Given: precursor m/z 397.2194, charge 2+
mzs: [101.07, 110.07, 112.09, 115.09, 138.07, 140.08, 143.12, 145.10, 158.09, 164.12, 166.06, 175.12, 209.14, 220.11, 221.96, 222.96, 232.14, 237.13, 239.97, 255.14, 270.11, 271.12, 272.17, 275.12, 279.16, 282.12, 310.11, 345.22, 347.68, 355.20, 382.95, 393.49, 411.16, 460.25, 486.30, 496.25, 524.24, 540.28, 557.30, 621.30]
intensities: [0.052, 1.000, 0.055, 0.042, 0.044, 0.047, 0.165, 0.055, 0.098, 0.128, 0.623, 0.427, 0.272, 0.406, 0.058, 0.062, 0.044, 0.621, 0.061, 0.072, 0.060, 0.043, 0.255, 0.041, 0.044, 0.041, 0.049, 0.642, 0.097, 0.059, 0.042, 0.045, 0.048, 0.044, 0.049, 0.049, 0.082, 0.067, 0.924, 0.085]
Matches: {"HVDIPGR": 0.45, "another sequence or form": 0.55}
Identified fragments:
110.07	H immonium
557.30	y5
237.13	b2
175.12	y1
209.14	a2
158.09	y1-NH3
540.28	y5-NH3
112.09	R-NH3 immonium
279.16	y5^2+
232.14	y2

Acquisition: Proteins were cut into peptides with trypsin. Note that the data were acquired on Q Exactive HF with HCD fragmentation.